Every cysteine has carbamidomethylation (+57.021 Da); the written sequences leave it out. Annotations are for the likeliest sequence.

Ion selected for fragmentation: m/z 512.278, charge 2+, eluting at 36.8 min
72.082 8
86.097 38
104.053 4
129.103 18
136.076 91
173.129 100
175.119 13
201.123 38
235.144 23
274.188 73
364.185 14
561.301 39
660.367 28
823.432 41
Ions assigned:
mz,ion
175.119,y1 +R
274.188,y2 +V
561.301,y5 +TAD
660.367,y6 +V
823.432,y7 +Y
201.123,b2 +SL
364.185,b3 +Y
173.129,a2
72.082,imm(V)
86.097,imm(L/I)
136.076,imm(Y)
Leading candidate: SLYVTADVR 99%
Modifications: none
Formula: C45H74N12O15
Intensity explained: 91%
Backbone bonds with an ion: 5 of 8
Neutral mass: 1022.541 Da

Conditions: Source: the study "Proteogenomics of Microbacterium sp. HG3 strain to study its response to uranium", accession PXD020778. The sample was prepared from Microbacterium sp. Proteins were digested with trypsin. Acquisition instrument: Q Exactive HF.